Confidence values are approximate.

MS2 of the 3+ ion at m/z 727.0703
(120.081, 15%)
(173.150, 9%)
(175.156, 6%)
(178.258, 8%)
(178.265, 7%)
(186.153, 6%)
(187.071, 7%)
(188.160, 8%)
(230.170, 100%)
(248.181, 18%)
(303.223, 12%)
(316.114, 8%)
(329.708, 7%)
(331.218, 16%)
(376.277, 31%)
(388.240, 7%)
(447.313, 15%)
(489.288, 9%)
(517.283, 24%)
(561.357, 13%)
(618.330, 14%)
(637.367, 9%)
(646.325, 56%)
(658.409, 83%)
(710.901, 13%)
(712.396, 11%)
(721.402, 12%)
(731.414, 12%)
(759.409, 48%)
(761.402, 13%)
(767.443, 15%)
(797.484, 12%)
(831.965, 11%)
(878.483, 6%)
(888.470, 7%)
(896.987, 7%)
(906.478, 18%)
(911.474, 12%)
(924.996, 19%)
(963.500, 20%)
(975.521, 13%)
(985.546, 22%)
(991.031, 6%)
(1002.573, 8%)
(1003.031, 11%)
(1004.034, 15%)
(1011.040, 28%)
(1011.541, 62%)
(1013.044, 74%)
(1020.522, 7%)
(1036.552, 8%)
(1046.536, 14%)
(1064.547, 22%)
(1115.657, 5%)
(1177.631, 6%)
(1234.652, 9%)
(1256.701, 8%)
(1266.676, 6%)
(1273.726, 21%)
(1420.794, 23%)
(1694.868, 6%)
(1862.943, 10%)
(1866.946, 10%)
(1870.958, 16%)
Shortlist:
  (+229.16)-TGEEIFGTIGMRPNAK(+229.16), near certain, 99%
Elemental formula: C90[13C]8H161N23[15N]2O28S; Calculated mass: 2178.1873 Da; Mass error: +0.8 ppm; Protein: type I protein arginine methyltransferase (Prmt1, A0A8C2MIT8); Species: Cricetulus griseus; Order taken from the database: M11-R12
Annotation:
(120.081, 15%) <imm(F)>
(173.150, 9%) <?>
(175.156, 6%) <?>
(178.258, 8%) <?>
(178.265, 7%) <?>
(186.153, 6%) <?>
(187.071, 7%) <int GE>
(188.160, 8%) <?>
(230.170, 100%) <cleaved tag>
(248.181, 18%) <?>
(303.223, 12%) <a1+>
(316.114, 8%) <int GEE>
(329.708, 7%) <y4++>
(331.218, 16%) <b1+>
(376.277, 31%) <y1+>
(388.240, 7%) <b2+>
(447.313, 15%) <y2+>
(489.288, 9%) <a3+>
(517.283, 24%) <b3+>
(561.357, 13%) <y3+>
(618.330, 14%) <a4+>
(637.367, 9%) <y10++>
(646.325, 56%) <b4+>
(658.409, 83%) <y4+>
(710.901, 13%) <y11++>
(712.396, 11%) <?>
(721.402, 12%) <parent-NH3+++>
(731.414, 12%) <a5+>
(759.409, 48%) <b5+>
(761.402, 13%) <b12++>
(767.443, 15%) <y12++>
(797.484, 12%) <y5-NH3+>
(831.965, 11%) <y13++>
(878.483, 6%) <a6+>
(888.470, 7%) <b6-H2O+>
(896.987, 7%) <?>
(906.478, 18%) <b6+>
(911.474, 12%) <?>
(924.996, 19%) <y15++>
(963.500, 20%) <b7+>
(975.521, 13%) <?>
(985.546, 22%) <y7-NH3+>
(991.031, 6%) <?>
(1002.573, 8%) <y7+>
(1003.031, 11%) <?>
(1004.034, 15%) <?>
(1011.040, 28%) <?>
(1011.541, 62%) <?>
(1013.044, 74%) <?>
(1020.522, 7%) <?>
(1036.552, 8%) <a8+>
(1046.536, 14%) <b8-H2O+>
(1064.547, 22%) <b8+>
(1115.657, 5%) <y8+>
(1177.631, 6%) <b9+>
(1234.652, 9%) <b10+>
(1256.701, 8%) <y10-NH3+>
(1266.676, 6%) <?>
(1273.726, 21%) <y10+>
(1420.794, 23%) <y11+>
(1694.868, 6%) <?>
(1862.943, 10%) <?>
(1866.946, 10%) <?>
(1870.958, 16%) <?>

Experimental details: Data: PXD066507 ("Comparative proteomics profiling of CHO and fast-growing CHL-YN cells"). Biological source: Cricetulus griseus. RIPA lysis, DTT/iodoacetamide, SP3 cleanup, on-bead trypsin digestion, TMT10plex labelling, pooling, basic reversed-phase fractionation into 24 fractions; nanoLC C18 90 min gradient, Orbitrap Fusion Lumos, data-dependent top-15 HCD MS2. Sample conditions: tmt channels: CHO-K1-IgG cells, CHL-YN-IgG cells, lung tissue (triplicates); fraction: 12. The protease here was trypsin. Which instrument and fragmentation? Orbitrap Fusion Lumos and HCD.